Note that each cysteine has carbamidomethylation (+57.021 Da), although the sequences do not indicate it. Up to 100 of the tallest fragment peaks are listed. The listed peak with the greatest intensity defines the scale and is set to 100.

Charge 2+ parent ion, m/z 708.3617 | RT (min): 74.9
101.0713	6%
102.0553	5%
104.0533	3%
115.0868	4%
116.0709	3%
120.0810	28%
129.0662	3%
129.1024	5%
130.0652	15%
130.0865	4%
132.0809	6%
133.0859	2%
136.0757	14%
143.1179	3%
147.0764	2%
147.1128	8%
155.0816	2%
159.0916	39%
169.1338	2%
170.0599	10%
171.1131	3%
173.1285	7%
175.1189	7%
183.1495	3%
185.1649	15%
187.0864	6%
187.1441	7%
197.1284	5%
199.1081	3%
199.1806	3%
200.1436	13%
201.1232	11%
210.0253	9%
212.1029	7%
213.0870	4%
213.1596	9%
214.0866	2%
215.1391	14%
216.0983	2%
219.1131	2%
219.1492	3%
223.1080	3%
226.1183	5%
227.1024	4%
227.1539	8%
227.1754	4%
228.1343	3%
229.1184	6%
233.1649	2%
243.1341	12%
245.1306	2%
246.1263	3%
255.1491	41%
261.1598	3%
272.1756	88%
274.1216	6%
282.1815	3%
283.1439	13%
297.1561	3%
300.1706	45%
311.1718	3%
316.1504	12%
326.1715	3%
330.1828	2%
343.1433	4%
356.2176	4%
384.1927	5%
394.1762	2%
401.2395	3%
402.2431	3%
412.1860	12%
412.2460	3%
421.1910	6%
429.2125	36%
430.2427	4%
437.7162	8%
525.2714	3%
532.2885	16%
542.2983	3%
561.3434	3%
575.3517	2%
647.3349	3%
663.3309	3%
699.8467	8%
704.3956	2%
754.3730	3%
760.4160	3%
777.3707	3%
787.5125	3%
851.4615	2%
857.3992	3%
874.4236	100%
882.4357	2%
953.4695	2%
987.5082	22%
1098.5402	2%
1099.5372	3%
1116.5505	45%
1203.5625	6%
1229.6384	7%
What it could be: {"WLELPNMPYPR": 0.99}
Formula: C67H98N16O16S
Calculated monoisotopic mass: 1414.7067 Da
Explained intensity: 45%
Source protein: Kelch repeat-containing protein (PLOB_00024218, A0ABN8NNA0)
Taxon: Porites lobata
Residues the ladder does not order: P8-P10
What each peak is: 102.0553 = immonium E, 104.0533 = immonium M, 136.0757 = immonium Y, 159.0916 = immonium W, 175.1189 = y1, 212.1029 = internal-PN, 215.1391 = internal-LE-CO, 243.1341 = internal-LE, 300.1706 = b2, 343.1433 = internal-PNM, 356.2176 = internal-LEL, 429.2125 = b3, 437.7162 = y7++, 532.2885 = y4, 542.2983 = b4, 663.3309 = y5, 699.8467 = prec-NH3++, 777.3707 = y6, 857.3992 = y7-NH3, 874.4236 = y7, 987.5082 = y8, 1098.5402 = y9-H2O, 1099.5372 = y9-H2O isotope, 1116.5505 = y9, 1229.6384 = y10

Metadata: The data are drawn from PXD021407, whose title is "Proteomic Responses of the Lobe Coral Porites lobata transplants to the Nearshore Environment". This one is from Porites lobata. Sample details: material: coral fragment; extract: host S9 post-mitochondrial protein fraction, tryptic digest. Protease: trypsin. Setup: Q Exactive, HCD.